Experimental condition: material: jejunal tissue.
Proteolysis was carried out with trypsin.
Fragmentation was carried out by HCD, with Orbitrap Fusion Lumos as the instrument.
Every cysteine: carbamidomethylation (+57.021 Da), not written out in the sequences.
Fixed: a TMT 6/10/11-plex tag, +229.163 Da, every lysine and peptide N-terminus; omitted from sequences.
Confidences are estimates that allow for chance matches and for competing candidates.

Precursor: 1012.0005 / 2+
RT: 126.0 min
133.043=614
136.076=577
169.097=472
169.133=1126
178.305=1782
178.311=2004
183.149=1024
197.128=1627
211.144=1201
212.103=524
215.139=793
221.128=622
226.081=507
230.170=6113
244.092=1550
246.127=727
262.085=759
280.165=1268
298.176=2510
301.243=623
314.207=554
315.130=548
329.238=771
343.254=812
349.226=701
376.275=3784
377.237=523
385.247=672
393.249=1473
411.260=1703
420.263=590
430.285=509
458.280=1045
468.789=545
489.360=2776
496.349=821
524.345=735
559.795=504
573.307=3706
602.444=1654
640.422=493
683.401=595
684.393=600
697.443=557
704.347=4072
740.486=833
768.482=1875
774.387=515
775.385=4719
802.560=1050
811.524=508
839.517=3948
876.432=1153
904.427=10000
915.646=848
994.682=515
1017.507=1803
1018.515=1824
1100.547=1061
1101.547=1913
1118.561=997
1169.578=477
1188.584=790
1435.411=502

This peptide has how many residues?
The peptide is 16 residues long.

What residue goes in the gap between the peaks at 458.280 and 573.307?
Here the gap is 115.027, a match for aspartate (D) with its residue mass of 115.027.

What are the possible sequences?
* VEDMAELTCLNEASVL | 99%

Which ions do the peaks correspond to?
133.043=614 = imm C(cam)
136.076=577 = ?
169.097=472 = ?
169.133=1126 = ?
178.305=1782 = ?
178.311=2004 = ?
183.149=1024 = ?
197.128=1627 = ?
211.144=1201 = ?
212.103=524 = ?
215.139=793 = ?
221.128=622 = ?
226.081=507 = ?
230.170=6113 = tag ion
244.092=1550 = ?
246.127=727 = ?
262.085=759 = ?
280.165=1268 = ?
298.176=2510 = ?
301.243=623 = a1
314.207=554 = ?
315.130=548 = internal NEA
329.238=771 = b1
343.254=812 = ?
349.226=701 = ?
376.275=3784 = ?
377.237=523 = ?
385.247=672 = ?
393.249=1473 = ?
411.260=1703 = ?
420.263=590 = ?
430.285=509 = a2
458.280=1045 = b2
468.789=545 = ?
489.360=2776 = ?
496.349=821 = ?
524.345=735 = ?
559.795=504 = ?
573.307=3706 = b3
602.444=1654 = ?
640.422=493 = ?
683.401=595 = ?
684.393=600 = ?
697.443=557 = ?
704.347=4072 = b4
740.486=833 = ?
768.482=1875 = ?
774.387=515 = ?
775.385=4719 = b5
802.560=1050 = ?
811.524=508 = ?
839.517=3948 = ?
876.432=1153 = a6
904.427=10000 = b6
915.646=848 = ?
994.682=515 = ?
1017.507=1803 = b7
1018.515=1824 = b7 13C
1100.547=1061 = b8-H2O
1101.547=1913 = ?
1118.561=997 = b8
1169.578=477 = ?
1188.584=790 = ?
1435.411=502 = ?